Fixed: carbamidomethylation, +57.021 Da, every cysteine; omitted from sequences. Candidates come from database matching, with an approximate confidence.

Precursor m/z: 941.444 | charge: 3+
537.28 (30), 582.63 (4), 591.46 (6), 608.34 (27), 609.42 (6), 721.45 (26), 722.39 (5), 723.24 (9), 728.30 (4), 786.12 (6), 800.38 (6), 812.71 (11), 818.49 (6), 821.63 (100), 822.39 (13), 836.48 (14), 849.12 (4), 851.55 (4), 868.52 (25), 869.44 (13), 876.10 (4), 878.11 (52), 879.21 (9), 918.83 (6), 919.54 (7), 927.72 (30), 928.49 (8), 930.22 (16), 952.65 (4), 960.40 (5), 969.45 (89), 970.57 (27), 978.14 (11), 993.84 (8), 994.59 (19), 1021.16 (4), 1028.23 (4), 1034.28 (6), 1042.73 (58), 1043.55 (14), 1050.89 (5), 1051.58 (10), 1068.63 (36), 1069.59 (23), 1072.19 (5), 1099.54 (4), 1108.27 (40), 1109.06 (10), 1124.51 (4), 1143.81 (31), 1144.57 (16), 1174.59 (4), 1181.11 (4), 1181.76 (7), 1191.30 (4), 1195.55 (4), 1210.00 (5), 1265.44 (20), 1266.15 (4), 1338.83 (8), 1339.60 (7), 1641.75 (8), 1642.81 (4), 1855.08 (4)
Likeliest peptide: STNGDTFLGGEDFDNALVTFLANEFK, 0.90
Mods: none; Calculated mass: 2821.3083 Da; Measured neutral mass: 2821.310 Da
Peak labels:
537.28 30 y4
582.63 4 ?
591.46 6 ?
608.34 27 y5
609.42 6 y5 isotope
721.45 26 y6
722.39 5 y6 isotope
723.24 9 b7
728.30 4 ?
786.12 6 b15++
800.38 6 ?
812.71 11 ?
818.49 6 b8-H2O
821.63 100 b16++
822.39 13 ?
836.48 14 b8
849.12 4 ?
851.55 4 y7-NH3
868.52 25 y7
869.44 13 y7 isotope
876.10 4 ?
878.11 52 b17++
879.21 9 ?
918.83 6 ?
919.54 7 ?
927.72 30 b18++
928.49 8 ?
930.22 16 ?
952.65 4 ?
960.40 5 ?
969.45 89 y8
970.57 27 y8 isotope
978.14 11 b19++
993.84 8 ?
994.59 19 ?
1021.16 4 ?
1028.23 4 ?
1034.28 6 ?
1042.73 58 b20-H2O++
1043.55 14 ?
1050.89 5 ?
1051.58 10 b20++ or y9-NH3
1068.63 36 y9
1069.59 23 y9 isotope
1072.19 5 ?
1099.54 4 ?
1108.27 40 b21++
1109.06 10 ?
1124.51 4 ?
1143.81 31 b22++
1144.57 16 ?
1174.59 4 y21++
1181.11 4 ?
1181.76 7 y10
1191.30 4 ?
1195.55 4 ?
1210.00 5 ?
1265.44 20 b24++
1266.15 4 ?
1338.83 8 b25++
1339.60 7 ?
1641.75 8 b16
1642.81 4 b16 isotope
1855.08 4 ?

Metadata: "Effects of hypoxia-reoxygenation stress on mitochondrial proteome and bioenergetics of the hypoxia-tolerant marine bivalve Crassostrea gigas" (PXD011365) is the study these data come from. Organism(s): Magallana gigas. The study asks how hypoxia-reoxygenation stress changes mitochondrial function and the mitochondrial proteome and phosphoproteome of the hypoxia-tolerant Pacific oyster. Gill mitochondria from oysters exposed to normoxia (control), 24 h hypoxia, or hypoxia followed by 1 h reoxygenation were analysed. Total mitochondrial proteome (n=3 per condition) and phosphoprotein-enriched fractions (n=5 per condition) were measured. Conditions of this sample: material: gill mitochondria; extract: phosphoprotein-enriched mitochondrial proteins. The protease used was trypsin. Fragment masses are of low resolution, good to about 0.5 m/z.